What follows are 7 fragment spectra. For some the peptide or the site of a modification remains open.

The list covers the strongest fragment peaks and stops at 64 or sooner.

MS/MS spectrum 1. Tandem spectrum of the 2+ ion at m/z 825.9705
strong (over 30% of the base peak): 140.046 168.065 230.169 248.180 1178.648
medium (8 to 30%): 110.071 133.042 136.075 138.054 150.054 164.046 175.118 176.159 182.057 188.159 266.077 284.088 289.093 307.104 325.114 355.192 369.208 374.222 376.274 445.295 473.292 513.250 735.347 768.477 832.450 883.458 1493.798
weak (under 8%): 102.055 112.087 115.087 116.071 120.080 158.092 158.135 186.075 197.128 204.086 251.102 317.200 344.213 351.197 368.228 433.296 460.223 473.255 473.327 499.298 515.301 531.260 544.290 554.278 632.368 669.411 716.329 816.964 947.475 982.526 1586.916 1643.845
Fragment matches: y1 +R (175.118), y4 +NPI (499.298), y8 (883.458), y9 +V (982.526), y11 +PV (1178.648), b1 +[+229.1629]-S (317.200), b2 +G (374.222), b3 +V (473.292), b5 +PV (669.411), b6 +V (768.477), y1-NH3 (158.092), y3-NH3 (368.228), a3 (445.295), precursor-H2O++ (816.964), immonium E (102.055), immonium R-NH3 (112.087), cleaved tag (230.169)
Best match: [+229.1629]-SGVPVVPGTENPIR (99%)
Share of listed intensity explained: 31%
Termini: one end was not made by the enzyme

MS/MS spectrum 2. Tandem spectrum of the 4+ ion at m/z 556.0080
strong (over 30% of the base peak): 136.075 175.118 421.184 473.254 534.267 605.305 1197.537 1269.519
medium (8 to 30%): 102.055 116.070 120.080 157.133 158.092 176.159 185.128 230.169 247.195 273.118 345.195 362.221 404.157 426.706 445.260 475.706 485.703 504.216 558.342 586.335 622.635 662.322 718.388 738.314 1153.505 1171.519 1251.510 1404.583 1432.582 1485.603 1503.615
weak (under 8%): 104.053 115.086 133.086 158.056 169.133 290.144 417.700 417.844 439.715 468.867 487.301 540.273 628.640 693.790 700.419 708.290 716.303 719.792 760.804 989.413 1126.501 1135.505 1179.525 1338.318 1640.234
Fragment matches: y1 +R (175.118), y2 +D (290.144), y3 +M (421.184), y4 +L (534.267), y5 +A (605.305), y6 +I (718.388), b1 +[+229.1629]-D (345.195), b2 +Q (473.254), b3 +I (586.335), b9 (1269.519), b10 +Y (1432.582), b11 +A (1503.615), y1-NH3 (158.092), y2-NH3 (273.118), y3-NH3 (404.157), y13-H2O++ (760.804), b7-H2O (989.413), b9-H2O (1251.510), b11-H2O (1485.603), a2 (445.260), a3 (558.342), a10 (1404.583), AI-CO internal (157.133), AI internal (185.128), immonium M (104.053), immonium F (120.080), immonium Y (136.075), cleaved tag (230.169)
Best match: [+229.1629]-DQIPNDGFDYAIALMDR and a calcium ion in place of two protons (+37.947 Da), position not fixed by the fragments (90%)
From protein: Crk-like protein (NEMVEDRAFT_v1g233027, A7SCW1)
Protein positions: 200-216

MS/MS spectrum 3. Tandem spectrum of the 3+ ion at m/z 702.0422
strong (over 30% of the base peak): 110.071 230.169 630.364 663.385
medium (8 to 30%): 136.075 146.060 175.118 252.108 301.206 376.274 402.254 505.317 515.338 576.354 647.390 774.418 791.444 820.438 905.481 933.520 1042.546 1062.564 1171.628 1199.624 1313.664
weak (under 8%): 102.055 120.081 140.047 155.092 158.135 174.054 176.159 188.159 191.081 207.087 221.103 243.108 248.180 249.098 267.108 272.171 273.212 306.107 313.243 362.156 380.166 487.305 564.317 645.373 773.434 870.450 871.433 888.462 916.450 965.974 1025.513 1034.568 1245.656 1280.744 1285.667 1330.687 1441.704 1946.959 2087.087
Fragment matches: y1 +K[+229.1629] (376.274), y2 +E (505.317), y3 +A (576.354), y4 +S (663.385), y5 +Q (791.444), y6 +N (905.481), y7 +H (1042.546), b1 +[+229.1629]-A (301.206), b2 +T (402.254), b3 +L (515.338), b4 +D (630.364), b5 +W[+3.9949] (820.438), b6 +L (933.520), b7 +E (1062.564), b8 +H (1199.624), b9 +N (1313.664), y2-H2O (487.305), y4-H2O (645.373), y5-H2O (773.434), y5-NH3 (774.418), y6-NH3 (888.462), y7-NH3 (1025.513), a1 (273.212), a7 (1034.568), a8 (1171.628), a9 (1285.667), NQ internal (243.108), EH-H2O internal (249.098), HN internal (252.108), EH internal (267.108), DW[+3.9949] internal (306.107), HNQ internal (380.166), immonium E (102.055), immonium H (110.071), cleaved tag (230.169)
Best match: [+229.1629]-ATLDW[+3.9949]LEHNQSAEK[+229.1629] (90%)
Share of listed intensity explained: 80%
From protein: Heat shock protein 70 (NEMVEDRAFT_v1g195315, A7T144)
Protein positions: 577-590

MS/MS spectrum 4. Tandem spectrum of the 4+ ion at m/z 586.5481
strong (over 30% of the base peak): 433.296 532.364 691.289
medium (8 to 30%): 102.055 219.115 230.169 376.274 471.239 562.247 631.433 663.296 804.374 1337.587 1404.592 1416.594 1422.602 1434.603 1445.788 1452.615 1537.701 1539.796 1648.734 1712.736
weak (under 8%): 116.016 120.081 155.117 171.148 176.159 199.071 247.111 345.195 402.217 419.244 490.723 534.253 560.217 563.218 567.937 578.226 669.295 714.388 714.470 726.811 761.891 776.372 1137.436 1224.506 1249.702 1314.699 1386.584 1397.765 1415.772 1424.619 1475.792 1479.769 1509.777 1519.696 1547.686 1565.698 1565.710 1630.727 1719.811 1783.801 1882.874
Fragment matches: y1 +K[+229.1629] (376.274), y2 +G (433.296), y3 +V (532.364), y4 +V (631.433), y12 (1539.796), b1 +[+229.1629]-D (345.195), b2 +G (402.217), b3 +C[+57.0215] (562.247), b4 +E (691.289), b5 +L (804.374), b11 (1452.615), b12 +I (1565.710), b13 +M[+15.9949] (1712.736), y5-CH4SO (714.470), y12-NH3++ (761.891), b8-H2O (1137.436), b11-H2O (1434.603), b12-H2O (1547.686), b13-CH4SO (1648.734), a3 (534.253), a4 (663.296), a11 (1424.619), M[+15.9949]V-CO internal (219.115), M[+15.9949]V internal (247.111), immonium E (102.055), cleaved tag (230.169)
Best match: [+229.1629]-DGC[+57.0215]ELPESPISIM[+15.9949]VVGK[+229.1629], carrying a potassium ion in place of a proton (+37.956 Da) at an undetermined site (90%)
From protein: Calponin-homology (CH) domain-containing protein (NEMVEDRAFT_v1g239614, A7RNL3)
Protein positions: 2493-2509

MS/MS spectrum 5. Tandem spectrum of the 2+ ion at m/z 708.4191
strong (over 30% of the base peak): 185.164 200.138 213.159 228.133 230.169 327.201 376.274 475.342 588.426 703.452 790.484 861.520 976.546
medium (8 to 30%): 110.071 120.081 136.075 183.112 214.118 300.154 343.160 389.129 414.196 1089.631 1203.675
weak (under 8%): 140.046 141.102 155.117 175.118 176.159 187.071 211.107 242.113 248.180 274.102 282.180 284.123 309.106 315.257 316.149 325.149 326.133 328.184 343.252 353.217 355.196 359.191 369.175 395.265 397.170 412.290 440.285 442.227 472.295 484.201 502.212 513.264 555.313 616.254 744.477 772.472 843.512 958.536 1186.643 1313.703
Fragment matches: y1 +K[+229.1629] (376.274), y2 +V (475.342), y3 +I (588.426), y4 +D (703.452), y5 +S (790.484), y6 +A (861.520), y7 +D (976.546), y8 +I (1089.631), y9 +N (1203.675), b2 +LV (213.159), b3 +N (327.201), b4 +I (440.285), b5 +D (555.313), y5-H2O (772.472), y6-H2O (843.512), y7-H2O (958.536), y9-NH3 (1186.643), a2 (185.164), a4 (412.290), DA internal (187.071), NI-CO internal (200.138), VN internal (214.118), NI internal (228.133), DAS internal (274.102), IDA internal (300.154), SDI internal (316.149), DIV internal (328.184), NID internal (343.160), DASD internal (389.129), NIDA internal (414.196), VNID internal (442.227), cleaved tag (230.169)
Best match: LVNIDASDIVK[+229.1629] (99%)
Share of listed intensity explained: 86%
From protein: Calponin-homology (CH) domain-containing protein (NEMVEDRAFT_v1g239614, A7RNL3)
Protein positions: 442-452

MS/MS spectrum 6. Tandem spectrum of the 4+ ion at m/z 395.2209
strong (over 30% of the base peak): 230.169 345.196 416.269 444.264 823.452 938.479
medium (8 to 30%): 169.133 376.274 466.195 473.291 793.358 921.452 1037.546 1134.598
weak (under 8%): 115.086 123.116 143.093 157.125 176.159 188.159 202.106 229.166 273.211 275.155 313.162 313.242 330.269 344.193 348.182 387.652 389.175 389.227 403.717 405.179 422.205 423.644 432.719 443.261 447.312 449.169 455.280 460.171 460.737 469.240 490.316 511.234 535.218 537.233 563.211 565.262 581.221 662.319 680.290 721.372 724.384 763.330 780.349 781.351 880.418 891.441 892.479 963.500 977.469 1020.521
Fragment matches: -
Best match: unassigned

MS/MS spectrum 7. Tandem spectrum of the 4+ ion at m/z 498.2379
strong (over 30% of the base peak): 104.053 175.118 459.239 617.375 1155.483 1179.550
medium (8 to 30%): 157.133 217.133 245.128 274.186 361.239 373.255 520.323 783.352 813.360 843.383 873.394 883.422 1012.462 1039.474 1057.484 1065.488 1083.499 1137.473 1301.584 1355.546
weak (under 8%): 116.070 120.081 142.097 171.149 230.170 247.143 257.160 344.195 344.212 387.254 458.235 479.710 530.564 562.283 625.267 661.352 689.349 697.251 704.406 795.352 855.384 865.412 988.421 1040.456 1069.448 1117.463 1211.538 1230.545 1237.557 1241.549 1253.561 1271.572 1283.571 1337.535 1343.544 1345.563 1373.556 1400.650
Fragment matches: y1 +R (175.118), y2 +V (274.186), y3 +V (373.255), y4 +F (520.323), y5 +P (617.375), y6 +S (704.406), y8 +D[+37.9469]M (988.421), y9 +E (1117.463), y10 +I (1230.545), y11 +A (1301.584), y12 +V (1400.650), b2 +[+229.1629]-GG (344.212), b3 +D (459.239), b5 +MV (689.349), b9 (1155.483), b11 +MS (1373.556), y2-NH3 (257.160), y6-NH3++ (344.195), y11-H2O (1283.571), b9-H2O (1137.473), b11-H2O (1355.546), a5 (661.352), a11 (1345.563), PF-CO internal (217.133), PF internal (245.128), FV internal (247.143), immonium M (104.053), immonium F (120.081), cleaved tag (230.170)
Best match: [+229.1629]-GGDMVAIEDMSPFVVR with a calcium ion in place of two protons (+37.947 Da) (unlocalised) (90%)

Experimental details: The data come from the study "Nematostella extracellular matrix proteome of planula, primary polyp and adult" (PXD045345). The sample material stems from Nematostella vectensis. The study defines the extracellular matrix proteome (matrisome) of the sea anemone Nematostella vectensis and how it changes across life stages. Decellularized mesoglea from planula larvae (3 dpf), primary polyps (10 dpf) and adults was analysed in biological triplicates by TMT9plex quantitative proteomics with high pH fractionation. The proteins were cleaved with trypsin. Mass spectrometer: Q Exactive.